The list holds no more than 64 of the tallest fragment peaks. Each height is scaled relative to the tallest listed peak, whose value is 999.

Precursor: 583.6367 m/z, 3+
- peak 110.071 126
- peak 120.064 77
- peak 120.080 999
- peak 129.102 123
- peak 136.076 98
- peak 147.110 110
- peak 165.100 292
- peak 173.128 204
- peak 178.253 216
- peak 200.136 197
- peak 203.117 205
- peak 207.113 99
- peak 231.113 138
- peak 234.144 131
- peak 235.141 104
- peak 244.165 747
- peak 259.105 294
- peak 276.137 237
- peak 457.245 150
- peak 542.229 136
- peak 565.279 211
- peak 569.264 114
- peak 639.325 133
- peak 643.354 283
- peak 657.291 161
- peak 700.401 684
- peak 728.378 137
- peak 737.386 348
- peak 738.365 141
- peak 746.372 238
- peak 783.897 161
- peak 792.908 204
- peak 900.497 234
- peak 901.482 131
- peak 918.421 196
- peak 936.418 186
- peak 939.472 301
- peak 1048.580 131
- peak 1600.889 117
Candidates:
- FQTSHTFSIGSQALPK (90%)
Formula: C79H121N21O24 | Calculated mass: 1747.8893 Da | Explained intensity: 56% | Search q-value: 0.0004 | Peptide ends: one end was not made by the enzyme
What each peak is:
- peak 110.071 126 = imm(H)
- peak 120.064 77 = none
- peak 120.080 999 = imm(F)
- peak 129.102 123 = y1-H2O
- peak 136.076 98 = none
- peak 147.110 110 = y1
- peak 165.100 292 = none
- peak 173.128 204 = none
- peak 178.253 216 = none
- peak 200.136 197 = none
- peak 203.117 205 = none
- peak 207.113 99 = none
- peak 231.113 138 = none
- peak 234.144 131 = none
- peak 235.141 104 = none
- peak 244.165 747 = y2
- peak 259.105 294 = b2-NH3
- peak 276.137 237 = b2
- peak 457.245 150 = none
- peak 542.229 136 = none
- peak 565.279 211 = none
- peak 569.264 114 = none
- peak 639.325 133 = none
- peak 643.354 283 = y12 2+
- peak 657.291 161 = none
- peak 700.401 684 = y7
- peak 728.378 137 = y14-H2O 2+
- peak 737.386 348 = y14 2+
- peak 738.365 141 = none
- peak 746.372 238 = none
- peak 783.897 161 = none
- peak 792.908 204 = b15-H2O 2+
- peak 900.497 234 = y9
- peak 901.482 131 = none
- peak 918.421 196 = b8-H2O
- peak 936.418 186 = b8
- peak 939.472 301 = none
- peak 1048.580 131 = none
- peak 1600.889 117 = none

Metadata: The sample: organism: Saccharomyces cerevisiae. The digesting enzyme was trypsin. These are HCD spectra.